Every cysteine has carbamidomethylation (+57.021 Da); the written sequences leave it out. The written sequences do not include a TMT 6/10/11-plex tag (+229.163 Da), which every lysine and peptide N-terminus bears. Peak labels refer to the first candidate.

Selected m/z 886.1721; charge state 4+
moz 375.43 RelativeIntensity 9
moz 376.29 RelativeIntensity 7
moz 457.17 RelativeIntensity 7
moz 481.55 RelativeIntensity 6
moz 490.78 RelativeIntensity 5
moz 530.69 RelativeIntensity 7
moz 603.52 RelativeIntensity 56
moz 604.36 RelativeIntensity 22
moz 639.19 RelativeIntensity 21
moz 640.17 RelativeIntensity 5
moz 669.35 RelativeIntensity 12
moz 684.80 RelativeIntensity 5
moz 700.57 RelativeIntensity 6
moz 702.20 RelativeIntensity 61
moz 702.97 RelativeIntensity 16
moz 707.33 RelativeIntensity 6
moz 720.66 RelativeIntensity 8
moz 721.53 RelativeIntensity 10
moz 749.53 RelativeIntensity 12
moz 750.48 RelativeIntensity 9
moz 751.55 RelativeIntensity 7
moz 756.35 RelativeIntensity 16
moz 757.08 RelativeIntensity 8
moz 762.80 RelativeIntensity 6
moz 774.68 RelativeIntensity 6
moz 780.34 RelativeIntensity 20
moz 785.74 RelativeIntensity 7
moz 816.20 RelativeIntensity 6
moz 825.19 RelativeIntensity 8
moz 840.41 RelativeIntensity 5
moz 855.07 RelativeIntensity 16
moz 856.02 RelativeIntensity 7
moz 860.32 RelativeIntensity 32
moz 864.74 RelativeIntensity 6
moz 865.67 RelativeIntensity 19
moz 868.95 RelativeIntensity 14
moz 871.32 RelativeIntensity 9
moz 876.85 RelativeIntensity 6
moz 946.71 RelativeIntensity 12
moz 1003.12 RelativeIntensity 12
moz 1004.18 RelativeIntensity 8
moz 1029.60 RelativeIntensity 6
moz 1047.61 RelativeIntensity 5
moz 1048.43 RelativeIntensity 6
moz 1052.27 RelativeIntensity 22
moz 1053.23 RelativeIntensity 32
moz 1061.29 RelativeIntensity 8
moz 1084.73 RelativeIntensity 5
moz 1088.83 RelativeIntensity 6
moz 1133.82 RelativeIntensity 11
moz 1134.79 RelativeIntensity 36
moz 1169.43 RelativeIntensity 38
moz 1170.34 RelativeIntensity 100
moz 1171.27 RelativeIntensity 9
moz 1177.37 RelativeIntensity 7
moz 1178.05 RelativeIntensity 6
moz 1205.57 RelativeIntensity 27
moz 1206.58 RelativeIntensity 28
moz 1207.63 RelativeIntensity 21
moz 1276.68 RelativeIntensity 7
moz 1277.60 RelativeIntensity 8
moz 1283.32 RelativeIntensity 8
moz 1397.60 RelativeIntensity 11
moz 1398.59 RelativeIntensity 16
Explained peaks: 375.43 is y4++, 603.52 is y8++, 639.19 is y9++, 749.53 is y4, 825.19 is b13++, 1052.27 is b17++, 1133.82 is b18++, 1169.43 is b19++, 1205.57 is y8, 1276.68 is y9, 1397.60 is b23++, 1398.59 is b11
Rank 1: AHFIMDDPAGNSYLQNVYAPEDDPEM[+15.9949]K, probability 90%
PTMs: oxidation on M26
Molecular formula: C150[13C]8H235N35[15N]2O51S2
Calculated mass: 3540.6583 Da
Precursor mass error: +0.3 ppm
Explained intensity: 25%
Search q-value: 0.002
Measured neutral mass: 3540.659 Da
Order taken from the database: A1-N11, S12-Y13, L14-V17, P20-D23, P24-K27

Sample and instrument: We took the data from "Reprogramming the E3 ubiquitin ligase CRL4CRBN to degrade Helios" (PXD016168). The sample was taken from Homo sapiens. Experimental condition: run type: fraction series; strain: Jurkat; material: cells; health: T-cell acute lymphoblastic leukemia cell line; time: 4 hours; tmt channels: vehicle (DMSO) x3, ALV1 1 µM, ALV2 1 µM; fraction: 23. Proteins were proteolysed with trypsin. For these measurements the instrument was Orbitrap Fusion Lumos and fragmentation was done by CID. The fragment scans are low resolution (about ±0.5 m/z).